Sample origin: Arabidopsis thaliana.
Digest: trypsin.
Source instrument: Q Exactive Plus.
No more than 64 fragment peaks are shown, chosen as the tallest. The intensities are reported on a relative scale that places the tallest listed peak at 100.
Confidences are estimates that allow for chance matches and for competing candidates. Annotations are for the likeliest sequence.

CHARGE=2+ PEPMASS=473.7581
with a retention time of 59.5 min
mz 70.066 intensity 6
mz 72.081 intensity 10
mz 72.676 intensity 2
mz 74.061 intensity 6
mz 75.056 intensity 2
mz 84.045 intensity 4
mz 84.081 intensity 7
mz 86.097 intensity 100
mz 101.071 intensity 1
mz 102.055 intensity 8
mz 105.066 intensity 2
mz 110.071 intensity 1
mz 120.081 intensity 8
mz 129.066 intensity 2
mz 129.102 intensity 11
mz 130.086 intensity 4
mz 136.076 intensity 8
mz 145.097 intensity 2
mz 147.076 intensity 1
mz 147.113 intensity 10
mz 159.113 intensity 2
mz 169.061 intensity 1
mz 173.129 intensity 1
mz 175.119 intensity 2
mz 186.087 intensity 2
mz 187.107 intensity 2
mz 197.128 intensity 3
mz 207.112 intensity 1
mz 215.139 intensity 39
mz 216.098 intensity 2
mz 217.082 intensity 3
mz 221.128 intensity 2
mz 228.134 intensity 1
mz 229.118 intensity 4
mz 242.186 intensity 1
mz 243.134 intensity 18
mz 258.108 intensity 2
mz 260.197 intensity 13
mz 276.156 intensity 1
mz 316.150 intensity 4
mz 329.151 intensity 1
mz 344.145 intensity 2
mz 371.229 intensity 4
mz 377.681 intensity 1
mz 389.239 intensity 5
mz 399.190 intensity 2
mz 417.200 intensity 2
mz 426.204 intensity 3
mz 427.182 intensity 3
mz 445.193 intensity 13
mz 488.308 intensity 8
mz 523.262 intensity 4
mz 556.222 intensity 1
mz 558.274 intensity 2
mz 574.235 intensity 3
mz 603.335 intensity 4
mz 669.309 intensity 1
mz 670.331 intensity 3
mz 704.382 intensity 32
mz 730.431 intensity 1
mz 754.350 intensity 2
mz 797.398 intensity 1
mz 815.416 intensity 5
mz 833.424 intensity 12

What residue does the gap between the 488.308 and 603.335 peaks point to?
The match is aspartate (D): gap 115.027, residue mass 115.027.

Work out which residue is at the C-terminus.
K (lysine).

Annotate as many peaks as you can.
147.113 y1; 260.197 y2; 389.239 y3; 488.308 y4; 603.335 y5; 704.382 y6; 833.424 y7; 243.134 b2; 558.274 b5; 129.102 y1-H2O; 130.086 y1-NH3; 242.186 y2-H2O; 371.229 y3-H2O; 815.416 y7-H2O; 669.309 b6-H2O; 215.139 a2; 217.082 TD internal; 229.118 VE internal; 316.150 TDV internal; 344.145 DVE internal; 445.193 ETDV internal; 72.081 immonium V; 74.061 immonium T; 84.045 immonium E-H2O; 84.081 immonium K-NH3; 86.097 immonium L/I; 102.055 immonium E

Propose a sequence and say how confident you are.
LETDVEIK, near certain

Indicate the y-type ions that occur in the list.
y1, y2, y3, y4, y5, y6 and y7.

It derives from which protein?
MLP-like protein 28 (MLP28, Q9SSK9), residues 26 to 33 (shared; other genes: 5).

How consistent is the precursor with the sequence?
m/z calculated: 473.7582. Resulting error: -0.2 ppm.